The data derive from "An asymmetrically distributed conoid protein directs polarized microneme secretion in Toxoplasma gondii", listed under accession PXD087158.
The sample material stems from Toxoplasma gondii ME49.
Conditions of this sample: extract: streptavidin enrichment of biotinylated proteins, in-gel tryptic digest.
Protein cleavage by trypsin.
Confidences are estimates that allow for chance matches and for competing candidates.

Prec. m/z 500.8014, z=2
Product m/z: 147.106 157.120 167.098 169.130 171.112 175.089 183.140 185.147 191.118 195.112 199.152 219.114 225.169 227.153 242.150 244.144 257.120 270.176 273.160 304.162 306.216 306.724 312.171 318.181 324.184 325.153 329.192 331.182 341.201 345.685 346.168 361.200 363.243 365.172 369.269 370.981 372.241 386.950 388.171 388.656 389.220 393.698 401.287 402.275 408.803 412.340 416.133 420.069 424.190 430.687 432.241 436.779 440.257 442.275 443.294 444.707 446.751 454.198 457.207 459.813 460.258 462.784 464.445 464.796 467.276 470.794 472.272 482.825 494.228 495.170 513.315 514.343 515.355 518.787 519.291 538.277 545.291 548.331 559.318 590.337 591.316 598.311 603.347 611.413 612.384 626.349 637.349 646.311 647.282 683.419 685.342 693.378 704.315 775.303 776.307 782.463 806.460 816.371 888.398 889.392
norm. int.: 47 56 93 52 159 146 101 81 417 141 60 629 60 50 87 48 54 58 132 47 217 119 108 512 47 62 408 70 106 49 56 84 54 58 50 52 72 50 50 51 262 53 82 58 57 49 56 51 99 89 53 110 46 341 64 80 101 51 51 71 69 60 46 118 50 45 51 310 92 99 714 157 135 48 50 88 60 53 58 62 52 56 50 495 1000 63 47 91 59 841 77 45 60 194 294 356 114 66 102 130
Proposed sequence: AFVAVAIPGR
Certainty: almost certain
Other candidates: n/a
PTMs: none
Chemical formula: C47H77N13O11
Theoretical neutral mass: 999.5866 Da
Precursor error: +1.7 ppm
Protein: RNA polymerase III transcription factor (TF)IIIC subunit (TGME49_255635, S8F0G2)
Residues: 109-118
Order taken from the database: A1-F2, P8-R10
Peak labels: 612.384 -> y6; 683.419 -> y7; 513.315 -> y5; 219.114 -> b2; 318.181 -> b3; 191.118 -> a2; 329.192 -> y3; 442.275 -> y4; 389.220 -> b4; 171.112 -> internal VA; 312.171 -> y3-NH3; 242.150 -> internal AVA; 559.318 -> b6